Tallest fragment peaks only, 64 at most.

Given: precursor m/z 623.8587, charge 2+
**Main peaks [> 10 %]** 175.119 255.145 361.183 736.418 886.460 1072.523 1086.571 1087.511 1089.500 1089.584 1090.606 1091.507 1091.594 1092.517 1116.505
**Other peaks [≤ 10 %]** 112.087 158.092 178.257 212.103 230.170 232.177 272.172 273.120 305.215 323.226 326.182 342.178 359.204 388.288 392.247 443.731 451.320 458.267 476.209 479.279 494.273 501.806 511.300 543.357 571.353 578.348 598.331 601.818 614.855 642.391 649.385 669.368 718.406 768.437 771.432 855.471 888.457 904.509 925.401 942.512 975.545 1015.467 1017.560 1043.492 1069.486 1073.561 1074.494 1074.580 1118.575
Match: [TMTpro]-SSVASPAAPR
ID confidence: 0.99
Also possible: none in contention
Theoretical neutral mass: 1245.7002 Da
Precursor mass error: +2.1 ppm
Share of listed intensity explained: 27%
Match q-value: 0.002
Protein: Small ribosomal subunit protein mS35 (Mrps35, Q8BJZ4)
Location: 23-32
Species: Mus musculus
Stretches of unproven order: P6-A7
Interpreted peaks:
y1 175.119
y2-NH3 255.145
b5 736.418
y9 855.471
b8 975.545
b4 649.385
y5 511.300
y2 272.172
b7 904.509
cleaved tag 305.215
y1-NH3 158.092
y7 669.368
b1 392.247
b3 578.348
b5-H2O 718.406
b2 479.279
imm. R-NH3 112.087
y3-NH3 326.182
y5-NH3 494.273
y8 768.437
y6 598.331
precursor-H2O++ 614.855

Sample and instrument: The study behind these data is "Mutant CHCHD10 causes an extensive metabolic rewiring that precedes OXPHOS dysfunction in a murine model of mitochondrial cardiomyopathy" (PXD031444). Source organism: Mus musculus. Digestion enzyme: trypsin. Fragmentation by HCD; spectra measured on Orbitrap Fusion Lumos.